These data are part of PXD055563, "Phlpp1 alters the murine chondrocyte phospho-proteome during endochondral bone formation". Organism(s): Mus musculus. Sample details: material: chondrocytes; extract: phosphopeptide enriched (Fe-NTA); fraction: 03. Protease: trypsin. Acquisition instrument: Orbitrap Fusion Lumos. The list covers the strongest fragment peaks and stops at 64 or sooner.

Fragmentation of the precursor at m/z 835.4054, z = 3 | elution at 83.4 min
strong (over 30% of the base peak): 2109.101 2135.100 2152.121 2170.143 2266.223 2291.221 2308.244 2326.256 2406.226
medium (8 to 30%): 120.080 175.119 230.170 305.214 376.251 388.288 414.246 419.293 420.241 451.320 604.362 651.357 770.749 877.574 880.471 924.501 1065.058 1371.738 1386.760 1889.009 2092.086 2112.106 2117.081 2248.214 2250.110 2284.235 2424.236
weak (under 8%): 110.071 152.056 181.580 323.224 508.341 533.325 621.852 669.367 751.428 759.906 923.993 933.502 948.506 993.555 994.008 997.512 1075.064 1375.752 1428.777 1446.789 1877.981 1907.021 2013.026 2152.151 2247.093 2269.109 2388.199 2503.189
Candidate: (tmtpro)-DLAFEIPERGS(ph)RPAS(ph)PAAR (probable, 90%)
Formula: C96[13C]7H169N29[15N]2O37P2; Theoretical neutral mass: 2503.1946 Da; Explained intensity: 12%; Bonds covered: 9 of 18; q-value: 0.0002; Protein: KAT8 regulatory NSL complex subunit 3 (Kansl3, A2RSY1); Organism: Mus musculus; Precursor neutral mass: 2503.194 Da; Order not shown by the fragments: P7-R9, G10-S15, P16-A18
Ions assigned: 175.119 [y1 +R], 414.246 [y4 +PAA], 420.241 [b1 +(tmtpro)-D], 533.325 [b2 +L], 604.362 [b3 +A], 751.428 [b4 +F], 880.471 [b5 +E], 993.555 [b6 +I], 1375.752 [b9 +PER], 651.357 [y7-H3PO4], 120.080 [immonium F], 305.214 [intact tag]